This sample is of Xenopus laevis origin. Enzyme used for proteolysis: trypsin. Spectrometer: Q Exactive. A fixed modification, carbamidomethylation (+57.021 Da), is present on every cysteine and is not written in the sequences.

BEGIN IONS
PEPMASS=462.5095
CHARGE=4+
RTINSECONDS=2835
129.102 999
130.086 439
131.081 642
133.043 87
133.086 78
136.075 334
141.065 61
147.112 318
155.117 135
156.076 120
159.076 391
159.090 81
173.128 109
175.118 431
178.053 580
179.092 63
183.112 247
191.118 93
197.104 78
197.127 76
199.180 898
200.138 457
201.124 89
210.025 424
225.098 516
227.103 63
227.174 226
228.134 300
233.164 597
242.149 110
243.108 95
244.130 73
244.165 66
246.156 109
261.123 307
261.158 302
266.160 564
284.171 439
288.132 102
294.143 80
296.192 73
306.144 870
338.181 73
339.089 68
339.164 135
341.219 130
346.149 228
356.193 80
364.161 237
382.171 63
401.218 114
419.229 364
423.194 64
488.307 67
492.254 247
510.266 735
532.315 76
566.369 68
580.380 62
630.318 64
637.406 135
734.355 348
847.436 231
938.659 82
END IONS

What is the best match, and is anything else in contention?
SAFLLQNLLISHPEHK (confident)

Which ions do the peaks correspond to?
147.112: y1 +K
284.171: y2 +H
510.266: y4 +PE
734.355: y6 +SH
847.436: y7 +I
159.076: b2 +SA
306.144: b3 +F
419.229: b4 +L
532.315: b5 +L
129.102: y1-H2O
130.086: y1-NH3
266.160: y2-H2O
492.254: y4-H2O
141.065: b2-H2O
288.132: b3-H2O
401.218: b4-H2O
131.081: a2
338.181: internal-ISH
341.219: internal-NLL
346.149: internal-HPE-H2O
356.193: internal-LQN
364.161: internal-HPE

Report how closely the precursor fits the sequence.
-0.7 ppm, based on a calculated m/z of 462.5098.

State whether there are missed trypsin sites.
No missed sites.

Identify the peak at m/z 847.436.
Ion: y7. m/z: 847.436. Corresponds to the last 7 residues (ISHPEHK), charge 1+.